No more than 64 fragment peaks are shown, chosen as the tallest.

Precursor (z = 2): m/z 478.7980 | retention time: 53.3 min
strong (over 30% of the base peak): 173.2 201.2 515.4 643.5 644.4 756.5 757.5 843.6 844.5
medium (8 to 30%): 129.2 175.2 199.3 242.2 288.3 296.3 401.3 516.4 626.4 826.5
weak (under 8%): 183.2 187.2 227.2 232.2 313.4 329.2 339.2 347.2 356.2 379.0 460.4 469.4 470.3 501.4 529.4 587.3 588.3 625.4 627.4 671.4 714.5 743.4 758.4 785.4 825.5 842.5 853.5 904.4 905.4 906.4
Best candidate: ISIQNLIR
Confidence in the match: very high
Calculated mass: 955.5815 Da; Bonds covered: 7 of 7; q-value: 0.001
Ion assignments:
173.2  a2+
175.2  y1+
183.2  b2-H2O+
201.2  b2+
288.3  y2+
296.3  b3-H2O+
379.0  y6++
401.3  y3+
515.4  y4+
516.4  y4+ 13C
625.4  y5-H2O+
626.4  y5-NH3+
627.4  y5-NH3+ 13C
643.5  y5+
644.4  y5+ 13C
756.5  y6+
757.5  y6+ 13C
825.5  y7-H2O+
826.5  y7-NH3+
843.6  y7+
844.5  y7+ 13C

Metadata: The analysed material came from Mus musculus. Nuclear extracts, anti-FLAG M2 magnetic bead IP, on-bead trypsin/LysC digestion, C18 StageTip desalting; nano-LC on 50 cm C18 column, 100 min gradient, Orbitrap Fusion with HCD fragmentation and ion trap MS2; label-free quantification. Sample details: strain: TX1072 female embryonic stem cell line or derived clone; material: embryonic stem cell nuclear extract; extract: anti-FLAG immunoprecipitation, on-bead digest. Peptides were generated by digestion with trypsin. Setup: Orbitrap Fusion, HCD. Low-resolution MS/MS; allow 0.5 m/z on fragment masses.